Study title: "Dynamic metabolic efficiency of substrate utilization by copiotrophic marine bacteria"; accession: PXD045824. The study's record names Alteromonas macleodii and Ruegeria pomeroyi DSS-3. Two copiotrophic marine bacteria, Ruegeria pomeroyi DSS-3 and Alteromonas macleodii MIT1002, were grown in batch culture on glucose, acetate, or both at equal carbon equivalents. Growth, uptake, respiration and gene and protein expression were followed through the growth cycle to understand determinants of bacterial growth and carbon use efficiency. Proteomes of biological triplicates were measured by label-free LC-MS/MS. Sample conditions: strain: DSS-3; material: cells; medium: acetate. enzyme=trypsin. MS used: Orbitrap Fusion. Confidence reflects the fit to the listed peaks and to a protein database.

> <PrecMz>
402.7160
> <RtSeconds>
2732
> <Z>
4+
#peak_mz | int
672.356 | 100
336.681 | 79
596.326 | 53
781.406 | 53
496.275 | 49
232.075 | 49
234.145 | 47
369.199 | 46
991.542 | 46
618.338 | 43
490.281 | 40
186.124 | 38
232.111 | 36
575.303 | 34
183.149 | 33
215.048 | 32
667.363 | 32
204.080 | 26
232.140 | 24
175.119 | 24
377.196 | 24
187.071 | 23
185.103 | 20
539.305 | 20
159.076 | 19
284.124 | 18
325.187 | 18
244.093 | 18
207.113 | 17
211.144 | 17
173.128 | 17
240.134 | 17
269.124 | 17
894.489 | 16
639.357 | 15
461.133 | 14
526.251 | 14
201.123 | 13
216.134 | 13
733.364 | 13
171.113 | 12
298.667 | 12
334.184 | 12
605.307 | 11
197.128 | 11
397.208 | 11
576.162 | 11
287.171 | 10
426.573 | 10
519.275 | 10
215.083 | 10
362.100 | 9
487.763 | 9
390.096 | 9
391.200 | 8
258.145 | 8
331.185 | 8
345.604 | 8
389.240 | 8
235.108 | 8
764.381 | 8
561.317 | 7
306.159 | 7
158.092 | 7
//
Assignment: AC[+57.0215]VTGKPLNAGGIHGR (confidence 0.99)
Error: -0.8 ppm
Explained intensity: 41%
Bonds covered: 11 of 15
Species: Ruegeria pomeroyi
Measured neutral mass: 1606.835 Da
Fragment annotation: 175.119 [y1+ +R]; 232.140 [y2+ +G]; 369.199 [y3+ +H]; 185.103 [y3++]; 539.305 [y5+ +GI]; 596.326 [y6+ +G]; 298.667 [y6++]; 667.363 [y7+ +A]; 334.184 [y7++]; 781.406 [y8+ +N]; 894.489 [y9+ +L]; 991.542 [y10+ +P]; 496.275 [y10++]; 331.185 [y10+++]; 639.357 [y13++ +TGK]; 426.573 [y13+++]; 232.075 [b2+ +AC[+57.0215]]; 158.092 [y1-NH3+]; 764.381 [y8-NH3+]; 487.763 [y10-NH3++]; 204.080 [a2+]; 240.134 [int VTG-H2O]; 258.145 [int VTG]; 287.171 [int TGK]; 325.187 [int PLN]